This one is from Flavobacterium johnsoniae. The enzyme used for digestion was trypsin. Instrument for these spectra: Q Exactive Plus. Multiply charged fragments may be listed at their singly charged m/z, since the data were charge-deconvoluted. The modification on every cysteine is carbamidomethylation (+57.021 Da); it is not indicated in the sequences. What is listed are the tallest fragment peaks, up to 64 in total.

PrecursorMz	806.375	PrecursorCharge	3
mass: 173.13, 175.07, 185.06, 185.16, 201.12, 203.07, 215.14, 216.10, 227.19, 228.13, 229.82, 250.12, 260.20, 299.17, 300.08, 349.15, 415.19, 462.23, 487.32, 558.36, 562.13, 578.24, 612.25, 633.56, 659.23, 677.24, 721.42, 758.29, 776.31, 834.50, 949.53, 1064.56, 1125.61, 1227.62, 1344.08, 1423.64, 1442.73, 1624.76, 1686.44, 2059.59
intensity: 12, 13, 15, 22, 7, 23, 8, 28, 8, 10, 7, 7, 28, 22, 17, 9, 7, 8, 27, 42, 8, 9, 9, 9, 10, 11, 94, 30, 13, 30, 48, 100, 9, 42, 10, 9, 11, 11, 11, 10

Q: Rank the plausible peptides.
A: DSDGSNTVAGATNYDDLYANILK [almost certain, 99%]

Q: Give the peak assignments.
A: y2 = 260.20; y4 = 487.32; y5 = 558.36; y6 = 721.42; y7 = 834.50; y8 = 949.53; y9 = 1064.56; y10 = 1227.62; y12 = 1442.73; b2 = 203.07; b7 = 677.24; b8 = 776.31; b2-H2O = 185.06; b3-H2O = 300.08; b7-H2O = 659.23; b8-H2O = 758.29; a2 = 175.07; int. TV-CO = 173.13; int. TV = 201.12; int. NT = 216.10; int. NI = 228.13; int. ANI = 299.17; int. YAN = 349.15; int. LYAN = 462.23

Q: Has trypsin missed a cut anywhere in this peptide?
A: None were missed.

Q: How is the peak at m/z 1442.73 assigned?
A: The peak at m/z 1442.73 is y12: the last 12 residues (TNYDDLYANILK), charge 1+.